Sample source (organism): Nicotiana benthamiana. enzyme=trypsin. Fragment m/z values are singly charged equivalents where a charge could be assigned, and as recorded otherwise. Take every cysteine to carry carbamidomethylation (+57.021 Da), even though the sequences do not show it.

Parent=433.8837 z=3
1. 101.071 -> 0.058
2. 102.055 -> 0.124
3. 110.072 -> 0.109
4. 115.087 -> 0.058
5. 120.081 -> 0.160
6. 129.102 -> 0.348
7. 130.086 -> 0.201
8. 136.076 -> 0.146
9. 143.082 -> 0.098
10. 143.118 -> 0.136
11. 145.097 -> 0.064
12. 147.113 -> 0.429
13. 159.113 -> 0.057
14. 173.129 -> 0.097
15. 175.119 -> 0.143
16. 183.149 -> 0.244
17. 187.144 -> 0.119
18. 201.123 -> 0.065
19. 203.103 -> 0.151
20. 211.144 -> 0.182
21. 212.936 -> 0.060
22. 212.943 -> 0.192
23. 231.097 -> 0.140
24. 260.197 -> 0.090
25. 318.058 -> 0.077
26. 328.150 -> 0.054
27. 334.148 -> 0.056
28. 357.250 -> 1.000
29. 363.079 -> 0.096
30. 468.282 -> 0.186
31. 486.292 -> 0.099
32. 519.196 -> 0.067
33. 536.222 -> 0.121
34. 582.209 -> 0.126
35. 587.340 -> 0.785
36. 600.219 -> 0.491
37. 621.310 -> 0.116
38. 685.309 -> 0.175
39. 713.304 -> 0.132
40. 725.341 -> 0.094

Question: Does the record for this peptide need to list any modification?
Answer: Yes. Present: oxidation on M1.

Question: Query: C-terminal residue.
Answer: K, lysine.

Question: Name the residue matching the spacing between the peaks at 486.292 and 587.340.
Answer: Observed 101.048, residue mass 101.048, matched to threonine (T).

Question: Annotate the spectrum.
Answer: 147.113: y1+, 260.197: y2+, 357.250: y3+, 486.292: y4+, 587.340: y5+, 600.219: b6+, 713.304: b7+, 129.102: y1-H2O+, 130.086: y1-NH3+, 468.282: y4-H2O+, 536.222: b6-CH4SO+, 582.209: b6-H2O+, 685.309: a7+, 183.149: PI-CO internal, 203.103: TE-CO internal, 211.144: PI internal, 231.097: TE internal, 328.150: TEP internal, 102.055: immonium E, 110.072: immonium H

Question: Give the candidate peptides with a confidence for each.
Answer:
1) M[+15.9949]NHGSGITEPIK, very high, 99%

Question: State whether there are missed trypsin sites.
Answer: None were missed.

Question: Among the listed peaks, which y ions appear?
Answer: y1, y2, y3, y4 and y5.

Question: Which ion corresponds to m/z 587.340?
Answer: What appears at m/z 587.340 is y5+, namely the last 5 residues (TEPIK), charge 1+.